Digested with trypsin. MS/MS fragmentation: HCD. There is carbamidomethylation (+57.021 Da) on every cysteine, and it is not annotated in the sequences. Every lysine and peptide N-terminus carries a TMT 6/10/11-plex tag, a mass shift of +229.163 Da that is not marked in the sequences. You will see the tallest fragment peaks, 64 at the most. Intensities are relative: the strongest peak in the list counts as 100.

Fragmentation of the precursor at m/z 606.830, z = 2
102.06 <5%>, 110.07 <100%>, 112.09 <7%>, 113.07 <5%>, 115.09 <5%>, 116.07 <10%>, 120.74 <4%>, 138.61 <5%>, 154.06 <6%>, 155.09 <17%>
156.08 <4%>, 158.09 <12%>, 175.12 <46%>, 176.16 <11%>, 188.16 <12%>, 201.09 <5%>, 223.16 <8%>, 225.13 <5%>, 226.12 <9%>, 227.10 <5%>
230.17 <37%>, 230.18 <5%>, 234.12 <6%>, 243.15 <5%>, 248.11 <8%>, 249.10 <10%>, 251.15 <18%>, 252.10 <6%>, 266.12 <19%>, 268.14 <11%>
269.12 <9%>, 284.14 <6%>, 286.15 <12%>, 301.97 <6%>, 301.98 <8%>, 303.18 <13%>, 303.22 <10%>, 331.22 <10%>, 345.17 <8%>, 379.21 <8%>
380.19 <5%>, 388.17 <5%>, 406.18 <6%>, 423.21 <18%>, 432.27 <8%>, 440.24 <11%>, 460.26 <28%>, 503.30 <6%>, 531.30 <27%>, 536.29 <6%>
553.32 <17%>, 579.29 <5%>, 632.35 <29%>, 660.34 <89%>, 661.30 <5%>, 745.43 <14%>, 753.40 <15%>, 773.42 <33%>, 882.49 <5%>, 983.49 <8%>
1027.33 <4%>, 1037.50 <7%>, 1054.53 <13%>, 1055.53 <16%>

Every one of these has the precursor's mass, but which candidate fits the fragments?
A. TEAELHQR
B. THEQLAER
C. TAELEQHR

A, which is TEAELHQR. The counts of b and y ions that match are 10 for A, 2 for B and 5 for C.

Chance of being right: 99%
Ion assignments:
- 110.07: immonium H
- 660.34: b4
- 175.12: y1
- 230.17: intact tag
- 773.42: b5
- 632.35: a4
- 460.26: b2
- 531.30: b3
- 266.12: internal-HQ
- 423.21: y3-NH3
- 251.15: internal-LH
- 553.32: y4
- 753.40: y6
- 745.43: a5
- 303.18: y2
- 158.09: y1-NH3
- 286.15: y2-NH3
- 440.24: y3
- 331.22: b1
- 303.22: a1
- 223.16: internal-LH-CO
- 379.21: internal-LHQ
- 432.27: a2
- 112.09: immonium R-NH3
- 536.29: y4-NH3
- 503.30: a3
- 201.09: internal-EA
- 102.06: immonium E
- 380.19: internal-ELH